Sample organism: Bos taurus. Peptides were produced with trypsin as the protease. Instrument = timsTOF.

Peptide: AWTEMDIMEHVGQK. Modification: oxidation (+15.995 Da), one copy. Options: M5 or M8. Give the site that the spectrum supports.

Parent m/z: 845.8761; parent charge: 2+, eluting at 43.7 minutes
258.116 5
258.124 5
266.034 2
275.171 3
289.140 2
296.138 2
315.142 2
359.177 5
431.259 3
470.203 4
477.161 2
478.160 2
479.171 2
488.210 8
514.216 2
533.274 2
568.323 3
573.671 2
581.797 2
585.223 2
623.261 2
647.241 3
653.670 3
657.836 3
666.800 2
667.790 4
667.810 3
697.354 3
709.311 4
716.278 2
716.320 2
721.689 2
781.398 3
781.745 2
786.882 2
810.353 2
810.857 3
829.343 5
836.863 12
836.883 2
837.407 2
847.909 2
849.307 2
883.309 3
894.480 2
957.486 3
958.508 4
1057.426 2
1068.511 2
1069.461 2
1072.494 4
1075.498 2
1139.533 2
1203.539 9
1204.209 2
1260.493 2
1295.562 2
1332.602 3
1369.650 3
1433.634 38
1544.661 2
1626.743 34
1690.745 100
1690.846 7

The residue carrying it is M8: AWTEMDIM(ox)EHVGQK. Judged by y8 at 957.486 and y9 at 1072.494, the fit is to M8 and not to M5.

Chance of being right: 99%
Peak assignments:
| m/z | ion |
|---|---|
| 275.171 | y2 |
| 431.259 | y4 |
| 568.323 | y5 |
| 697.354 | y6 |
| 957.486 | y8 |
| 1072.494 | y9 |
| 1203.539 | y10 |
| 1332.602 | y11 |
| 666.800 | y11^2+ |
| 1433.634 | y12 |
| 810.353 | y13^2+ |
| 258.124 | b2 |
| 359.177 | b3 |
| 488.210 | b4 |
| 1260.493 | b10 |
| 1544.661 | b13 |
| 470.203 | b4-H2O |
| 716.278 | b6-H2O |
| 829.343 | b7-H2O |
| 1295.562 | b11-CH4SO |
| 836.883 | prec-H2O^2+ |
| 1690.745 | prec |
| 477.161 | int(TEMD) |
| 810.857 | y13^2+ isotope |